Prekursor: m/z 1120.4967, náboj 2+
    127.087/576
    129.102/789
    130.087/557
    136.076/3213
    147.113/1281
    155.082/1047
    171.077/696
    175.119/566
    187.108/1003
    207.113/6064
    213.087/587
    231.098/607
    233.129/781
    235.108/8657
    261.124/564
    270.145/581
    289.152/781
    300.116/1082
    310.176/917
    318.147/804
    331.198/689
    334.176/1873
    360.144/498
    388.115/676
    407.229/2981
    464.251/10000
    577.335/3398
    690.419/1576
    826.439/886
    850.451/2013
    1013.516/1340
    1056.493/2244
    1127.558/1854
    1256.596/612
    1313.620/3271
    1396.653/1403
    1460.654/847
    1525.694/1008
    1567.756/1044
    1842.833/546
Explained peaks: 147.113 [y1]; 310.176 [y2]; 407.229 [y3]; 464.251 [y4]; 577.335 [y5]; 690.419 [y6]; 850.451 [y7]; 1013.516 [y8]; 1127.558 [y9]; 1256.596 [y10]; 1313.620 [y11]; 1460.654 [y12]; 235.108 [b2]; 334.176 [b3]; 129.102 [y1-H2O]; 130.087 [y1-NH3]; 1396.653 [y12-CH4SO]; 1525.694 [y13-CH4SO]; 1842.833 [y16-CH4SO]; 207.113 [a2]; 127.087 [GP-CO internal]; 155.082 [GP internal]; 187.108 [VS internal]; 213.087 [TE-H2O internal]; 231.098 [TE internal]; 233.129 [PY-CO internal]; 261.124 [PY internal]; 318.147 [GPY internal]; 136.076 [imm(Y)]
Potential peptides:
1. AYVSTEEM[+15.9949]GENYC[+57.0215]LLGPYK (very strong, 99%)
Molecular formula: C98H146N22O34S2
Mass error: -1.1 ppm
Explained intensity: 86%
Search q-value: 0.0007

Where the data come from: Organisms in this study: Spodoptera frugiperda and Trichoplusia ni. The proteins had been digested by trypsin. The software merged each recognised isotope cluster into one peak at charge 1.